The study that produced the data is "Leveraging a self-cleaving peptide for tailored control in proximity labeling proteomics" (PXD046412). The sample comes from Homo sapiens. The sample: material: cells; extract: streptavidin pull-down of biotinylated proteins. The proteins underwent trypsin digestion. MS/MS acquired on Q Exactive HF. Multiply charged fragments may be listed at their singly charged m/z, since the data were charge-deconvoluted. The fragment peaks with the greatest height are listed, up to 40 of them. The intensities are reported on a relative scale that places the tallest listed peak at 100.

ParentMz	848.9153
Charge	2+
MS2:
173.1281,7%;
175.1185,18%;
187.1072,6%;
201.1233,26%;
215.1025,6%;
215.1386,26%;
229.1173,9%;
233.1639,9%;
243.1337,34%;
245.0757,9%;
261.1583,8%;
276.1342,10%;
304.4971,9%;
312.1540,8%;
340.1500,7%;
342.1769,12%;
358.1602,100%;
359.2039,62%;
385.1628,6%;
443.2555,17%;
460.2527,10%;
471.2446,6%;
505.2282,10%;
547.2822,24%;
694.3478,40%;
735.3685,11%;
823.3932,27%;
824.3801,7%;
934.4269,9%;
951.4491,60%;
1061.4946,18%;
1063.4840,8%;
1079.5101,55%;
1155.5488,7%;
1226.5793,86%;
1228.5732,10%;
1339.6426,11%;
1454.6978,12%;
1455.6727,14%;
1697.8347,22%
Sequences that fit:
* LEDIFQQEFSTPSR - almost certain, 99%
Modified residues: none
Molecular formula: C75H113N19O26
Calculated monoisotopic mass: 1695.8104 Da
Mass error: +3.3 ppm
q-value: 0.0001
Organism: Homo sapiens
Order not shown by the fragments: L1-E2, P12-S13
Fragment annotation: y1 at 175.12, internal DI-CO at 201.12, a2 at 215.14, internal DI at 229.12, internal IF-CO at 233.16, b2 at 243.13, internal ED at 245.08, internal IF at 261.16, internal FQ at 276.13, b3-H2O at 340.15, y3-NH3 at 342.18, b3 at 358.16, y3 at 359.20, y4 at 460.25, b4 at 471.24, internal EDIF at 505.23, y5 at 547.28, y6 at 694.35, y7 at 823.39, y8-NH3 at 934.43, y8 at 951.45, y9-H2O at 1061.49, y9 at 1079.51, y10 at 1226.58, y12 at 1454.70